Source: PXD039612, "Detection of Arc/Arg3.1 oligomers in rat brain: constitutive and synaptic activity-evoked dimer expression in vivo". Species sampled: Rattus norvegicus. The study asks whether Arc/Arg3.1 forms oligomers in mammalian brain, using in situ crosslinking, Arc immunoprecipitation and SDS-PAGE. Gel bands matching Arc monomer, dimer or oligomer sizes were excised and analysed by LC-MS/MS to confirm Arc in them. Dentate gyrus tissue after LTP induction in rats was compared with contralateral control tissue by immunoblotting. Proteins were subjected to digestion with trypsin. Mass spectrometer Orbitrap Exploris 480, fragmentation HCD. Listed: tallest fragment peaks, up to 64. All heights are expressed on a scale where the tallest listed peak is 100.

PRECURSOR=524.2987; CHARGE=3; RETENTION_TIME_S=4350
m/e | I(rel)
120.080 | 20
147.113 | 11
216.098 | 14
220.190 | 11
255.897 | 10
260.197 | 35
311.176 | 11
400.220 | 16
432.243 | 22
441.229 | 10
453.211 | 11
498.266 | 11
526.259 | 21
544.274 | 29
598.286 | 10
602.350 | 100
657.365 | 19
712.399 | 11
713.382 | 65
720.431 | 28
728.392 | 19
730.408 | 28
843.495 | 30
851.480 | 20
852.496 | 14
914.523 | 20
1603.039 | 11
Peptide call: LSQSQLALQGLGDLK
ID confidence: almost certain, 99%
Modifications: none
Formula: C68H119N19O23
Calculated monoisotopic mass: 1569.8726 Da
Precursor mass error: +1.0 ppm
Share of listed intensity explained: 74%
Bond coverage: 8 of 14
Precursor neutral mass: 1569.874 Da
Stretches of unproven order: L1-Q5, G10-L11, G12-D13
Fragment assignments:
147.113  y1
260.197  y2
432.243  y4
602.350  y6
730.408  y7
843.495  y8
914.523  y9
544.274  b5
657.365  b6
728.392  b7
712.399  y7-H2O
713.382  y7-NH3
311.176  b3-H2O
526.259  b5-H2O
216.098  internal-SQ
400.220  internal-SQLA